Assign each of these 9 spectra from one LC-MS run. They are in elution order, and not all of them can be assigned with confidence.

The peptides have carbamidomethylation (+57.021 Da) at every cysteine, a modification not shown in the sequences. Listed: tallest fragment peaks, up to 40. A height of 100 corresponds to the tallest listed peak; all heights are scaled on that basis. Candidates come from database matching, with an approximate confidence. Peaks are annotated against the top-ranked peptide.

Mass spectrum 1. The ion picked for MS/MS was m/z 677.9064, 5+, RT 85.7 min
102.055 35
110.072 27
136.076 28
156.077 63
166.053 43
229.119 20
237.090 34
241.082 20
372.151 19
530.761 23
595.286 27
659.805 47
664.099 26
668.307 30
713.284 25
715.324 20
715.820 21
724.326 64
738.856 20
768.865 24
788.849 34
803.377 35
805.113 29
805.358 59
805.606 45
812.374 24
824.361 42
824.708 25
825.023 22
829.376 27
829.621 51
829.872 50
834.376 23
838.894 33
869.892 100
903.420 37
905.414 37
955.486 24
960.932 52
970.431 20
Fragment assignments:
mz,ion
102.055,Imm-E
110.072,Imm-H
136.076,Imm-Y
156.077,y_1
372.151,y_3
530.761,y_8++
595.286,y_9++
659.805,y_10++
715.324,y_11-H2O++
715.820,y_11-NH3++
724.326,y_11++
768.865,b_14++
788.849,y_12++
803.377,b_15-H2O++
812.374,b_15++
824.361,y_13++
869.892,b_16++
905.414,b_17++
960.932,b_18-H2O++
ID: APSRPYQDTRGSYGSDAEEEEYRQQLSEH (highly likely)
Modified residues: none; Elemental formula: C141H209N43O55; Mass error: +2.3 ppm; Backbone bonds with an ion: 10 of 28; Observed mass: 3384.496 Da

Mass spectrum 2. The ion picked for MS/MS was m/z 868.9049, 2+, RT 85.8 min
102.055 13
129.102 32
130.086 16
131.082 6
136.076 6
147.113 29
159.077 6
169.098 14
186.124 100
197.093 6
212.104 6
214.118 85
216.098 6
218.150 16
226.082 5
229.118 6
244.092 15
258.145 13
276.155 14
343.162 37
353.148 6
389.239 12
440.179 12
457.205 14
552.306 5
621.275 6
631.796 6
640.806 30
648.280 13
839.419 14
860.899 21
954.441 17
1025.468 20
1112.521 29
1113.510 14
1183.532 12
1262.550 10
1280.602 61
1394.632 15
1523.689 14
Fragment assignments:
mz,ion
102.055,Imm-E
129.102,y_1-H2O
130.086,y_1-NH3
131.082,internal AS-CO
136.076,Imm-Y
147.113,y_1
159.077,internal AS
169.098,internal PA
186.124,a_2
197.093,b_2-NH3
212.104,internal NP
214.118,b_2
216.098,internal EN-CO
226.082,internal EN-H2O
229.118,internal VE
244.092,internal EN
258.145,y_2-H2O
276.155,y_2
343.162,b_3
389.239,y_3
440.179,b_4-NH3
457.205,b_4
552.306,y_4
631.796,y_12-H2O++
640.806,y_12++
839.419,y_7
954.441,y_8
1025.468,y_9
1112.521,y_10
1183.532,y_11
1280.602,y_12
1394.632,y_13
1523.689,y_14
ID: NVENPASADSEAYIEK (almost certain)
Modified residues: none; Elemental formula: C73H113N19O30; Mass error: +3.0 ppm; Backbone bonds with an ion: 12 of 15; Observed mass: 1735.795 Da

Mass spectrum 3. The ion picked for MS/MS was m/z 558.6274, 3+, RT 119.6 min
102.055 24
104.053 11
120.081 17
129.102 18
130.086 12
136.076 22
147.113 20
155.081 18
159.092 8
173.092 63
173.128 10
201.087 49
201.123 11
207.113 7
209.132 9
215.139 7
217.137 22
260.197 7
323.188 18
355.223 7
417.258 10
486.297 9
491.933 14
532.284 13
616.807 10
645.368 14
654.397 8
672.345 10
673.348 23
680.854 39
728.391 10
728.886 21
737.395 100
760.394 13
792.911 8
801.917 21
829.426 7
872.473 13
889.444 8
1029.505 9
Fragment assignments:
mz,ion
102.055,Imm-E
104.053,Imm-M
129.102,y_1-H2O
130.086,y_1-NH3
147.113,y_1
173.092,a_2
201.087,b_2
209.132,y_3++
323.188,y_5++
417.258,y_3
491.933,y_12+++
532.284,y_4
645.368,y_5
654.397,b_6
672.345,y_11-NH3++
680.854,y_11++
728.391,y_12-H2O++
728.886,y_12-NH3++
737.395,y_12++
760.394,y_6
792.911,y_13-H2O++
801.917,y_13++
889.444,y_7
1029.505,b_9
ID: AEIARLMEDLDRNK (almost certain)
Modified residues: none; Elemental formula: C69H120N22O24S; Mass error: +2.2 ppm; Backbone bonds with an ion: 10 of 13; Observed mass: 1672.860 Da

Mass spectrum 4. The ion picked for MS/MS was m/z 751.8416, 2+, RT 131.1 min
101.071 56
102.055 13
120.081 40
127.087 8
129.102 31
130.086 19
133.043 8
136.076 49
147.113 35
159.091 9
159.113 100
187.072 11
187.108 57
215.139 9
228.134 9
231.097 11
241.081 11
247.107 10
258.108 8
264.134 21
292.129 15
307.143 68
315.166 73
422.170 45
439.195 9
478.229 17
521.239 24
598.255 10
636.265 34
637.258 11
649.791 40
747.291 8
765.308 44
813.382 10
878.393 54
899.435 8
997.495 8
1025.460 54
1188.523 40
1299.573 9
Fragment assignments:
mz,ion
101.071,Imm-Q
102.055,Imm-E
120.081,Imm-F
129.102,y_1-H2O
130.086,y_1-NH3
133.043,Imm-C(cam)
136.076,Imm-Y
147.113,y_1
159.113,a_2
187.108,b_2
228.134,internal VQ
264.134,internal QY-CO
292.129,internal QY
307.143,y_2
315.166,b_3
422.170,y_3
439.195,internal QYF
478.229,b_4
521.239,y_4
636.265,y_5
649.791,y_10-H2O++
747.291,y_6-H2O
765.308,y_6
878.393,y_7
1025.460,y_8
1188.523,y_9
ID: SVQYFLEDVDCK (highly likely)
Modified residues: only the fixed ones; Elemental formula: C66H99N15O23S; Mass error: -4.8 ppm; Backbone bonds with an ion: 10 of 11; Observed mass: 1501.669 Da

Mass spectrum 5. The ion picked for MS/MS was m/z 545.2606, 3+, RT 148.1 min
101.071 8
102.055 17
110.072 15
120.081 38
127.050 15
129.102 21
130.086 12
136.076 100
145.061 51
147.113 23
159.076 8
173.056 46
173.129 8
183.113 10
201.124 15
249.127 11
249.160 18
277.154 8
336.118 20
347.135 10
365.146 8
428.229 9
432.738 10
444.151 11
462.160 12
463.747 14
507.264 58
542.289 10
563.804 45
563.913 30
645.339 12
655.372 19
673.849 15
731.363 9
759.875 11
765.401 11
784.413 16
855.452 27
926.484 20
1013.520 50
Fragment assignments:
mz,ion
102.055,Imm-E
110.072,Imm-H
136.076,Imm-Y
145.061,a_2
159.076,internal SA
173.056,b_2
173.129,internal IS-CO
183.113,internal IS-H2O
201.124,internal IS
249.127,y_2
249.160,internal YI-CO
277.154,internal YI
336.118,internal N(deam)GY
428.229,y_7++
463.747,y_8++
507.264,y_9++
542.289,y_4
563.804,y_10++
645.339,y_11++
655.372,y_5
673.849,y_12++
731.363,y_13++
759.875,y_14++
784.413,y_6
855.452,y_7
926.484,y_8
1013.520,y_9
ID: DGN(deam)GYISAAELRHVM (almost certain)
Modified residues: deamidation on N3; Elemental formula: C69H108N20O24S; Mass error: +2.1 ppm; Backbone bonds with an ion: 12 of 14; Observed mass: 1632.760 Da

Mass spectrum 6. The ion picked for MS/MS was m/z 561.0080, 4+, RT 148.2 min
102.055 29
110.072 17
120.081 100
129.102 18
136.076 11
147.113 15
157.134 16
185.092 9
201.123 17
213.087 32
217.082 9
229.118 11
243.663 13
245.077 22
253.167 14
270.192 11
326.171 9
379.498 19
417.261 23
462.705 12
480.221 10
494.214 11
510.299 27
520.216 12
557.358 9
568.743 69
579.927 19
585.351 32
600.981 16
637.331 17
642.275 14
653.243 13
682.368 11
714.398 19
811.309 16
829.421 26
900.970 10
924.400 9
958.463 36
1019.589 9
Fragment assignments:
mz,ion
102.055,Imm-E
110.072,Imm-H
120.081,Imm-F
185.092,internal PD-CO
201.123,internal LS
213.087,internal PD
217.082,internal ED-CO
229.118,internal DL
245.077,internal ED
253.167,b_2-NH3
270.192,b_2
326.171,internal PDL
379.498,y_10+++
417.261,b_3
462.705,y_8++
520.216,y_9++
557.358,a_5
568.743,y_10++
585.351,b_5
642.275,y_11++
653.243,y_5
714.398,b_6
811.309,y_7
829.421,b_7
924.400,y_8
958.463,b_8
ID: LRFPAEDEFPDLSAHN(deam)NHM (about even) or LRFPAEDEFPDLSAHNN(deam)HM (about even)
Same sequence; the site is what is uncertain.
Observed mass: 2240.003 Da

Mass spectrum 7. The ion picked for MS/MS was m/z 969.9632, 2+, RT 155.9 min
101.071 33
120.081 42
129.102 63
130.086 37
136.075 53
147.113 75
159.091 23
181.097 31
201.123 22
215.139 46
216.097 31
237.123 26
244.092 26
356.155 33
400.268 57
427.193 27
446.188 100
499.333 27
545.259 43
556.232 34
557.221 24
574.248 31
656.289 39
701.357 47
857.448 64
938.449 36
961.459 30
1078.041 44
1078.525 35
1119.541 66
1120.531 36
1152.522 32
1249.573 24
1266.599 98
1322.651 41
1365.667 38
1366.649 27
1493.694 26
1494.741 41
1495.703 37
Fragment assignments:
mz,ion
120.081,Imm-F
216.097,internal NT
244.092,y_2-H2O
356.155,b_4-H2O
427.193,b_5-H2O
446.188,y_4
545.259,y_5
556.232,b_6-H2O
557.221,b_6-NH3
574.248,b_6
656.289,b_7-NH3
701.357,y_6
857.448,y_8
961.459,precursor-NH3++
1119.541,y_10
1249.573,y_11-NH3
1266.599,y_11
1365.667,y_12
ID: ASNTAEVFFDGVRVPSEN (highly likely)
Modified residues: none; Elemental formula: C84H127N23O30; Mass error: -0.0 ppm; Backbone bonds with an ion: 7 of 17; Observed mass: 1937.912 Da

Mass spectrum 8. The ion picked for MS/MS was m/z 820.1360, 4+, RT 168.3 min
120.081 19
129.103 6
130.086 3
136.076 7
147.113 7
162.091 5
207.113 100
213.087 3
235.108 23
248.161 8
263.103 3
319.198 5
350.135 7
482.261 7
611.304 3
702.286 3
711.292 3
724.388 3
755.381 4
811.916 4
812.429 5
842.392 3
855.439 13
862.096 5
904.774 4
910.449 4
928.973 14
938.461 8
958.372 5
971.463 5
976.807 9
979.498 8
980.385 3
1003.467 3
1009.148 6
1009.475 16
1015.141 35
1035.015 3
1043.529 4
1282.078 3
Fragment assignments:
mz,ion
120.081,Imm-F
129.103,y_1-H2O
130.086,y_1-NH3
136.076,Imm-Y
147.113,y_1
207.113,a_2
213.087,internal PD
235.108,b_2
248.161,y_2
263.103,internal FD
319.198,y_3
350.135,b_3
482.261,y_4
611.304,y_5
702.286,b_12-H2O++
711.292,b_12++
724.388,y_6
755.381,y_13++
811.916,y_14++
855.439,y_15++
904.774,y_23+++
910.449,y_8
928.973,y_16++
938.461,y_24+++
976.807,y_25+++
979.498,y_17++
1015.141,y_26+++
1035.015,y_18-NH3++
1043.529,y_18++
ID: SFDDTEREPDQTFSLNRDLTGELEYATK (almost certain)
Modified residues: none; Elemental formula: C140H213N37O54; Mass error: +2.8 ppm; Backbone bonds with an ion: 17 of 27; Observed mass: 3276.515 Da

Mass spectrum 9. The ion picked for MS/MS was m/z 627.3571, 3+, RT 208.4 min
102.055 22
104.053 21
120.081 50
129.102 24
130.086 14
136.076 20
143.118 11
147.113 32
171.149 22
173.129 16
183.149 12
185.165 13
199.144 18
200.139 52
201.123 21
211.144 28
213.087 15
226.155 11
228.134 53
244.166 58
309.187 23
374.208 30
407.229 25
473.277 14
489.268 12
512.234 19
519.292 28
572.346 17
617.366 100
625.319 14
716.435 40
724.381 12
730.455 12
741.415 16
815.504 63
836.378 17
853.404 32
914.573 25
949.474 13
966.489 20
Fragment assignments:
mz,ion
102.055,Imm-E
129.102,y_1-H2O
130.086,y_1-NH3
136.076,Imm-Y
147.113,y_1
171.149,internal VV-CO
183.149,internal PL-CO
199.144,internal VV
200.139,a_2
211.144,internal PL
213.087,internal PD
226.155,y_2-H2O
228.134,b_2
244.166,y_2
309.187,y_5++
374.208,internal PLY
407.229,y_3
473.277,internal VPLY
512.234,internal PDLGE
617.366,y_5
625.319,internal PDLGEL
716.435,y_6
815.504,y_7
836.378,b_8-NH3
853.404,b_8
914.573,y_8
966.489,b_9
ID: NLNPDLGELVVVPLYPK (almost certain)
Modified residues: none; Elemental formula: C88H142N20O25; Mass error: +2.1 ppm; Backbone bonds with an ion: 9 of 16; Observed mass: 1879.049 Da

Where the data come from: Organism(s): Homo sapiens. The sample: material: colorectal tissue, microdissected cells (FFPE); clinical group: adenoma. MS2 fragmentation method: HCD.